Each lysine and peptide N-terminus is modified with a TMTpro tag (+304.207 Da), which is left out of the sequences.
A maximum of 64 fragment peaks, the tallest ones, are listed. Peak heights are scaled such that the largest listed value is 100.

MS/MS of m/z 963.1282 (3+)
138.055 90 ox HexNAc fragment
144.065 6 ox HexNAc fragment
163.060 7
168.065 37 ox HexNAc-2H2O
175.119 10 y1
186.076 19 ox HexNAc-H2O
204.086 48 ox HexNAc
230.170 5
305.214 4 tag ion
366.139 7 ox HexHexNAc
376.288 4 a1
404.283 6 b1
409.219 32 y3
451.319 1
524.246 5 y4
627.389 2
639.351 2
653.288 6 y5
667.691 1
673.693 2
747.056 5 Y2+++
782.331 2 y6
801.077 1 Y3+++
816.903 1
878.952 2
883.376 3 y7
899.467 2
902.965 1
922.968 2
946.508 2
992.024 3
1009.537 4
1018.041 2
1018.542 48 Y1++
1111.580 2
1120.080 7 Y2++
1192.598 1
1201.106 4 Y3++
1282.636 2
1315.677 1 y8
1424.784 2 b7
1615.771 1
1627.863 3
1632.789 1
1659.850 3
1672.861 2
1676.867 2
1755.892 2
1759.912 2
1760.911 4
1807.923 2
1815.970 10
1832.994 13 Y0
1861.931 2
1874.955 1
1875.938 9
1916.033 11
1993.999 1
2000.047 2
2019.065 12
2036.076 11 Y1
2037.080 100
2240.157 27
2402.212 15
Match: VN[Glycan:HexNAc2Hex4]KTEEDYAR
Probability correct: 0.90
Mods: an N-glycan of composition HexNAc2Hex4 on N2
Formula: C107[13C]14H197N19[15N]4O56
Monoisotopic mass: 2886.3626 Da
Error: +0.1 ppm

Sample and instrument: Organism of origin: Mus musculus. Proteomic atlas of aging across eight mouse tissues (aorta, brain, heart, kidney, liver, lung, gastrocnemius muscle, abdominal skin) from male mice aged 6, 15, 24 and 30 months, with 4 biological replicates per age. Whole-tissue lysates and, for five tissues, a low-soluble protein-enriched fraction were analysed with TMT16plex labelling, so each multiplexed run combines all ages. Conditions of this sample: strain: C57BL/6J; genotype: wild type; mixed in run: ages 6, 15, 24 and 30 months. The protease here was trypsin. Instrument = Orbitrap Fusion Lumos.